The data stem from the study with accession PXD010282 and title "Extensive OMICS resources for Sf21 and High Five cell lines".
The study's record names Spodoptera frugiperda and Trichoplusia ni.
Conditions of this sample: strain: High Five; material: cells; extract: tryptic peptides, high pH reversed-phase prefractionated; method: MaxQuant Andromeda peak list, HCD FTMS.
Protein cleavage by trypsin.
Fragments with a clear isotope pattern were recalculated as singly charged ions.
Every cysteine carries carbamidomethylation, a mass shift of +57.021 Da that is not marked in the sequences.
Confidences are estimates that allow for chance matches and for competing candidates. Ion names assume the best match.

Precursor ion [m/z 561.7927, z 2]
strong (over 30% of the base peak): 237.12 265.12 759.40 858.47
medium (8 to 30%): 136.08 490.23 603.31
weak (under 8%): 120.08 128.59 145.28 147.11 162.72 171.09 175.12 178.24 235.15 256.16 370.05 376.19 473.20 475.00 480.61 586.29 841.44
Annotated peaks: 237.12 a2, 759.40 y7, 858.47 y8, 265.12 b2, 603.31 y5, 136.08 Y immonium, 490.23 y4, 376.19 y3, 473.20 y4-NH3, 256.16 int(VGV), 841.44 y8-NH3, 147.11 y1
Peptide call: TYVGVLNNDK
ID confidence: 0.99
Lower-ranked matches: none
Calculated mass: 1121.5717 Da; Intensity explained: 91%; Observed mass: 1121.571 Da; Residues the ladder does not order: T1-Y2, G4-V5, N8-D9